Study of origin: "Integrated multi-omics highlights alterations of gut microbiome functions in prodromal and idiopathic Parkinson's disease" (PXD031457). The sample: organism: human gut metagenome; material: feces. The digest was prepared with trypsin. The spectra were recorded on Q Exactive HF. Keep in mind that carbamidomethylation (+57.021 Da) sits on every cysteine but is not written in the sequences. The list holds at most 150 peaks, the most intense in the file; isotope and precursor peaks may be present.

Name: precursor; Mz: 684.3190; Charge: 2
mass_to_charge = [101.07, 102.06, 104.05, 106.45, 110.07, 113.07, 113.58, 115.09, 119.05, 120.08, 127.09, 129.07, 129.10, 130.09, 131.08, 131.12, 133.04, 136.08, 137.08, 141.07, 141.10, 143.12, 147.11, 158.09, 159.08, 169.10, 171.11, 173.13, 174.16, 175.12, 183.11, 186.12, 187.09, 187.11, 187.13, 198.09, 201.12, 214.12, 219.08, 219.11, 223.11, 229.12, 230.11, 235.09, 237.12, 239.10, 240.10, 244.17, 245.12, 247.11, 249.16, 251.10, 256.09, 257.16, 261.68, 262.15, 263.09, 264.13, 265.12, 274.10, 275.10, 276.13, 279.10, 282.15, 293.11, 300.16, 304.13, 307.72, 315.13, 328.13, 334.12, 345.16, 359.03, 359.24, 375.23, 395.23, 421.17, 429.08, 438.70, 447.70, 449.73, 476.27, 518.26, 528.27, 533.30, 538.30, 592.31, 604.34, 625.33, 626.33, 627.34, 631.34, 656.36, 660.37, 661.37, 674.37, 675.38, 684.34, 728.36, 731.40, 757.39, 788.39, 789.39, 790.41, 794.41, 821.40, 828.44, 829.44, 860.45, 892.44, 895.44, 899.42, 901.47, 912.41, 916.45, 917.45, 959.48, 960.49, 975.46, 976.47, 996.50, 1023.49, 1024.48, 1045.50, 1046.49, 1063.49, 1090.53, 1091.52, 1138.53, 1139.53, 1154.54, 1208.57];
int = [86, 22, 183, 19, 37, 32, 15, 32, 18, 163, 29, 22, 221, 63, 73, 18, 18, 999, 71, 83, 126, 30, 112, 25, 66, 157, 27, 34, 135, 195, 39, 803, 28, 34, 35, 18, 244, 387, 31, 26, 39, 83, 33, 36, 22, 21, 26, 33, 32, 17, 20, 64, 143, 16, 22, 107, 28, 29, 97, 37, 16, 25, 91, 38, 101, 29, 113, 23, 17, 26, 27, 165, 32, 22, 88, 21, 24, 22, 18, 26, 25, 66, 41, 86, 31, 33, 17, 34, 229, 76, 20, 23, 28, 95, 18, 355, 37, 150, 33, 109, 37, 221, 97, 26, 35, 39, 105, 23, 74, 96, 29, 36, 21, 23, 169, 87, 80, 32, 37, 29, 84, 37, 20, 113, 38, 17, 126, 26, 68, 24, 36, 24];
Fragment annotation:
y1 +K	147.11
y2 +D	262.15
y3 +I	375.23
y4 +T	476.27
y6 +PT	674.37
y7 +M[Oxidation]	821.40
y8 +A	892.44
y9 +M	1023.49
y10 +M	1154.54
b2 +NV	214.12
b3 +M	345.16
y1-H2O	129.10
y1-NH3	130.09
y6-H2O	656.36
y8-CH4SO	828.44
y9-CH4SO	959.48
y10-CH4SO	1090.53
b3-NH3	328.13
a2	186.12
int(PTT-H2O)	282.15
int(PTT)	300.16
int(MMA)	334.12
int(PTTID)	528.27
imm. M	104.05
a2 13C	187.13
y6 13C	675.38
y8-CH4SO 13C	829.44
y9-CH4SO 13C	960.49
y9 13C	1024.48
y10-CH4SO 13C	1091.52
Rank 1: NVMMAM[Oxidation]PTTIDK (prob. 0.99)
Modifications: oxidation on M6; Bond coverage: 9 of 11